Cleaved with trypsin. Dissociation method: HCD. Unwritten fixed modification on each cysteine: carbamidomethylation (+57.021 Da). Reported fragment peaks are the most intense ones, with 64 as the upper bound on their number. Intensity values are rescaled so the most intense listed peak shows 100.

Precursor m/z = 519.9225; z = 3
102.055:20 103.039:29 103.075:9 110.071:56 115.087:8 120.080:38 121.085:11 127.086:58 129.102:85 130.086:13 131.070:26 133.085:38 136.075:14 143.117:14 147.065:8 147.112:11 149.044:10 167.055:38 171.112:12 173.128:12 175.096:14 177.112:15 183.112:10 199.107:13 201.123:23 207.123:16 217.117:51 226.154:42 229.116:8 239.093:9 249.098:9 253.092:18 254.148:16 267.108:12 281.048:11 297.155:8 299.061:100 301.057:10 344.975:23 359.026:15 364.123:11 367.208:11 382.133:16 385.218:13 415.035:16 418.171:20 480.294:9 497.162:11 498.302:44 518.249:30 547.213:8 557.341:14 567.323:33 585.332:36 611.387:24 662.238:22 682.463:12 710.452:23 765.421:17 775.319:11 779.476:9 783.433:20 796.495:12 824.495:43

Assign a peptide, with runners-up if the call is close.
* EVRLSPTIDEHDF, probability 99%

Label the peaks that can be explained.
- 102.055: a1
- 110.071: Imm-H
- 120.080: Imm-F
- 201.123: a2
- 229.116: b2
- 364.123: int(DEH-H2O)
- 367.208: b3-H2O
- 382.133: int(DEH)
- 385.218: b3
- 418.171: y3
- 480.294: b4-H2O
- 497.162: int(DEHD)
- 498.302: b4
- 547.213: y4
- 557.341: a5
- 567.323: b5-H2O
- 585.332: b5
- 662.238: y5
- 765.421: b7-H2O
- 775.319: y6
- 783.433: b7